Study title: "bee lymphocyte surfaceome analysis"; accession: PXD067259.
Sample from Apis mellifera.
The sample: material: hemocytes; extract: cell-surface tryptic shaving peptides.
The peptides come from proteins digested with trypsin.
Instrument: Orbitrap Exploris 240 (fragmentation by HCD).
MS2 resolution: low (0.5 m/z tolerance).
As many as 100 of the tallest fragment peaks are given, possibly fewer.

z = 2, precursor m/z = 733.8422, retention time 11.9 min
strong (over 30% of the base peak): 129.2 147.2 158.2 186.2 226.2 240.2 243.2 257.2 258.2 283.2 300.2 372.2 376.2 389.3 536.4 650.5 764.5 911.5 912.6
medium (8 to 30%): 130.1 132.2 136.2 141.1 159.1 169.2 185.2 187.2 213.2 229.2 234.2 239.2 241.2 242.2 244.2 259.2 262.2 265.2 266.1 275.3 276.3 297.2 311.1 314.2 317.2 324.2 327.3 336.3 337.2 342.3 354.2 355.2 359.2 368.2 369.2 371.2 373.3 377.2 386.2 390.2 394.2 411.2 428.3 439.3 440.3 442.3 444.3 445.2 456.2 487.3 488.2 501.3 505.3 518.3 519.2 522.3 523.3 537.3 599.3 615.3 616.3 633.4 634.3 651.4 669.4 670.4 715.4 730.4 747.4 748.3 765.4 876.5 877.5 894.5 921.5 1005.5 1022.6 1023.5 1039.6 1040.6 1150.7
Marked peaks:
- 186.2: b2
- 158.2: a2
- 389.3: y3
- 911.5: y7
- 764.5: y6
- 258.2: y2-NH3
- 257.2: y2-H2O
- 536.4: y4
- 300.2: b3
- 147.2: y1
- 372.2: y3-NH3
- 650.5: y5
- 283.2: b3-NH3
- 912.6: y7 isotope
- 129.2: y1-H2O
- 1022.6: y8-NH3
- 275.3: y2
- 428.3: b4
- 1039.6: y8
- 747.4: y6-NH3
- 390.2: y3 isotope
- 411.2: b4-NH3
- 765.4: y6 isotope
- 633.4: y5-NH3
- 371.2: y3-H2O
- 894.5: y7-NH3
- 169.2: b2-NH3
- 1040.6: y8 isotope
- 651.4: y5 isotope
- 748.3: y6-NH3 isotope
- 1023.5: y8-NH3 isotope
- 373.3: y3-NH3 isotope
- 537.3: y4 isotope
Best candidate: NANQQFNNFNQK
Estimated confidence: near certain, 99%
PTMs: none | Error: +0.0 ppm | Matched intensity: 53% | Backbone bonds with an ion: 10 of 11 | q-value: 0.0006